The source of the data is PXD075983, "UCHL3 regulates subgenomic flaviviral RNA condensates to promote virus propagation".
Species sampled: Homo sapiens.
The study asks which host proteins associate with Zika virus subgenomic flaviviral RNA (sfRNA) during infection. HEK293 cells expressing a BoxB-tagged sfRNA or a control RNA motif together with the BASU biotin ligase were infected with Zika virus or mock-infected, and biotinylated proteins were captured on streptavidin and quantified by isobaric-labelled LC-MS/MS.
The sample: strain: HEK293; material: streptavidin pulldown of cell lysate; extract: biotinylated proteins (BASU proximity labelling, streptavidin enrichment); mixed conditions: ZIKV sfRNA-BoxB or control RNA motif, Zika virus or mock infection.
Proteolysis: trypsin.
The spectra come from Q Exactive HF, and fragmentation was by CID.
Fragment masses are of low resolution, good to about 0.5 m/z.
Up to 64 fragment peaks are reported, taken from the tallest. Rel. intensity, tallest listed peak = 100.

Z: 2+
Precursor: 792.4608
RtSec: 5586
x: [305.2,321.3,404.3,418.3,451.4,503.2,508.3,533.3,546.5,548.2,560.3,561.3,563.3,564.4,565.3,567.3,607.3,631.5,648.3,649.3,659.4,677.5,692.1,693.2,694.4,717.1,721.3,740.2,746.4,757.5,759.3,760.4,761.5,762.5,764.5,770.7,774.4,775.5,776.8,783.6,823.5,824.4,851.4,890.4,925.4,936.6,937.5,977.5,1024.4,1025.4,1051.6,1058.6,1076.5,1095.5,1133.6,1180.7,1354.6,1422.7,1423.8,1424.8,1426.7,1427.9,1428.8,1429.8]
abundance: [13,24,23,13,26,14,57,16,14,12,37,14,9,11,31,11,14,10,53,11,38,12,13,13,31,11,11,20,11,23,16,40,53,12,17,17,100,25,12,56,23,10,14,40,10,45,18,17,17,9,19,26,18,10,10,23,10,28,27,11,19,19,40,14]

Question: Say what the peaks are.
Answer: 451.4: y1 | 508.3: y2 | 607.3: y3 | 694.4: y4 | 823.5: y5 | 936.6: y6 | 1051.6: y7 | 1180.7: y8 | 404.3: b1 | 533.3: b2 | 648.3: b3 | 761.5: b4 | 890.4: b5 | 977.5: b6 | 1076.5: b7 | 1133.6: b8 | 1058.6: b7-H2O | 783.6: prec-H2O++ | 649.3: b3 iso1 | 762.5: b4 iso1 | 824.4: y5 iso1 | 937.5: y6 iso1

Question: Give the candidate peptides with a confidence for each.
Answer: [TMTpro]-VEDLESVGK[TMTpro]
Match confidence: 99%

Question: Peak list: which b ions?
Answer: b1, b2, b3, b4, b5, b6, b7 and b8.

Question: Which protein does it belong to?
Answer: Dermcidin (DCD, P81605), residues 88 to 96.

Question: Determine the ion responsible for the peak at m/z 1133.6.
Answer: m/z 1133.6 is assigned as b8, that is, the first 8 residues (VEDLESVG), charge 1+.